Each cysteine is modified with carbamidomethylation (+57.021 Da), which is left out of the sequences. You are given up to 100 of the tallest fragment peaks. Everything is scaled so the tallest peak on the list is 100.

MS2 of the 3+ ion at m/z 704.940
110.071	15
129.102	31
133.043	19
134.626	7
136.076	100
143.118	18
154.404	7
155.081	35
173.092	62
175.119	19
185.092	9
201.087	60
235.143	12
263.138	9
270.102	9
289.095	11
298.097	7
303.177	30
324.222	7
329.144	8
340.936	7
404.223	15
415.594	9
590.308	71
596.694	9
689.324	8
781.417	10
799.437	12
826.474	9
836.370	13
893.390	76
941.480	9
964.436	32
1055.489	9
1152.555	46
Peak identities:
110.071	Imm-H
133.043	Imm-C(cam)
173.092	a2
175.119	y1
201.087	b2
270.102	CH-CO internal
289.095	CAG internal
298.097	CH internal
303.177	y3
404.223	y4
590.308	y5
836.370	y7
893.390	y8
964.436	y9
Proposed peptides:
* AETTCHCQ(deam)CAGMDWTGAR, 55%
* AETTCHCQCAGMDWTGAR selected as M+1, 35%
The extra dalton could be deamidation or an isotope peak.
Neutral mass: 2111.798 Da

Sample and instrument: The sample is from Homo sapiens. Experimental condition: material: urine; clinical group: healthy; extract: protein fraction (ultrafiltration retentate, digested); fraction: fraction 6; method: LC-MS/MS, Q Exactive. The spectra were recorded with HCD fragmentation.